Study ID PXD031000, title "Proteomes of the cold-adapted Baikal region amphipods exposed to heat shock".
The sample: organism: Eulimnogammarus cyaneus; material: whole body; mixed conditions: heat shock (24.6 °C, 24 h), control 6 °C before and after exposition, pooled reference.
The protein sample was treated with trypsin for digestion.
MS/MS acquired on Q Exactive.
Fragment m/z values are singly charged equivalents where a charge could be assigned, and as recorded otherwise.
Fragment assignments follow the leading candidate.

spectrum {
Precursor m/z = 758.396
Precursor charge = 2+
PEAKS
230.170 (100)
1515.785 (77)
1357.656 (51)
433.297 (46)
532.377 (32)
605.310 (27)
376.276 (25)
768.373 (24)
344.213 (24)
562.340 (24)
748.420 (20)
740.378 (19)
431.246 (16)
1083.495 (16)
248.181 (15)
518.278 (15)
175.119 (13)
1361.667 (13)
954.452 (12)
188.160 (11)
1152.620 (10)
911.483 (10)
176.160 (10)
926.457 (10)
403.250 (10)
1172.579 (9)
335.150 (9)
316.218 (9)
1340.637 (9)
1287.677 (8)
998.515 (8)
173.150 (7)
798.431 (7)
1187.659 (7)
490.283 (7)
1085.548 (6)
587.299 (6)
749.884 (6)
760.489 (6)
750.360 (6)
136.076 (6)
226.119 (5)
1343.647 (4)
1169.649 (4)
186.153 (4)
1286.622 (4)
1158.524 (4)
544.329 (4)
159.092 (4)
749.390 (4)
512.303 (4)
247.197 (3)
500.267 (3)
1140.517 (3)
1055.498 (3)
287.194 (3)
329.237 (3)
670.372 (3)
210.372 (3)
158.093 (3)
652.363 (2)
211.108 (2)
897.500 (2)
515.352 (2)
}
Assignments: 376.28 is y1 +K[TMT6plex], 433.30 is y2 +G, 562.34 is y3 +E, 748.42 is y4 +W, 911.48 is y5 +Y, 998.52 is y6 +S, 1085.55 is y7 +S, 1172.58 is y8 +S, 344.21 is b1 +[TMT6plex]-N, 431.25 is b2 +S, 518.28 is b3 +S, 605.31 is b4 +S, 768.37 is b5 +Y, 954.45 is b6 +W, 1083.50 is b7 +E, 1140.52 is b8 +G, 544.33 is y3-18, 500.27 is b3-18, 587.30 is b4-18, 750.36 is b5-18, 316.22 is a1, 403.25 is a2, 490.28 is a3, 740.38 is a5, 926.46 is a6, 1055.50 is a7, 749.39 is precursor-18^2, 749.88 is precursor-17^2, 1515.79 is precursor, 136.08 is immonium Y, 159.09 is immonium W, 230.17 is tag ion
Likeliest peptide: [TMT6plex]-NSSSYWEGK[TMT6plex]
Probability correct: 0.99
PTMs: a TMT 6/10/11-plex tag on the N-terminus and a TMT 6/10/11-plex tag on K9
Formula: C62[13C]8H104N14[15N]2O21
Calculated mass: 1514.7771 Da
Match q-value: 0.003
Residues whose order the peaks leave open: none